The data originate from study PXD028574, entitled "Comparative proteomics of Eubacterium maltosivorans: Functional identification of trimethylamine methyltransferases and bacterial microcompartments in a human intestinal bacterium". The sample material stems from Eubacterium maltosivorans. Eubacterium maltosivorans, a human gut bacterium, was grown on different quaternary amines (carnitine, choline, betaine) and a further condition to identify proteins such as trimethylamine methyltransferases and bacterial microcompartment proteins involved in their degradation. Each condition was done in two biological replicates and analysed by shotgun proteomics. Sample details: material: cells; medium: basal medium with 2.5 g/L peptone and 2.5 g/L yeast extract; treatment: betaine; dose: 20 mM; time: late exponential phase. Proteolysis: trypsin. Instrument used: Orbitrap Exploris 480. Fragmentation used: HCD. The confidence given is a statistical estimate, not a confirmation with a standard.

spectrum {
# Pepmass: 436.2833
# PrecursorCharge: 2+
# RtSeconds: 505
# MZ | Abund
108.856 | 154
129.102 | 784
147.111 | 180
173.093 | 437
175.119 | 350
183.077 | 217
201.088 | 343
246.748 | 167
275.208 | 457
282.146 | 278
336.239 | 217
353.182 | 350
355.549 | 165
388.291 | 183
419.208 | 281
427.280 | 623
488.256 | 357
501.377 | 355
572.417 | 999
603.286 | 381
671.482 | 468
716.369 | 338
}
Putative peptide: EAVALIKK (confident)
Mods: none | Molecular formula: C40H74N10O11 | Theoretical neutral mass: 870.5539 Da | Mass error: -2.1 ppm | Bonds covered: 6 of 7 | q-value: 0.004 | Species: Eubacterium maltosivorans | Precursor neutral mass: 870.552 Da | Stretches of unproven order: E1-A2
Ion assignments: 129.102 y(1)-H2O, 147.111 y(1), 173.093 a(2), 183.077 b(2)-H2O, 201.088 b(2), 275.208 y(2), 282.146 b(3)-H2O, 336.239 y(6)++, 353.182 b(4)-H2O, 388.291 y(3), 427.280 precursor-H2O++, 501.377 y(4), 572.417 y(5), 671.482 y(6)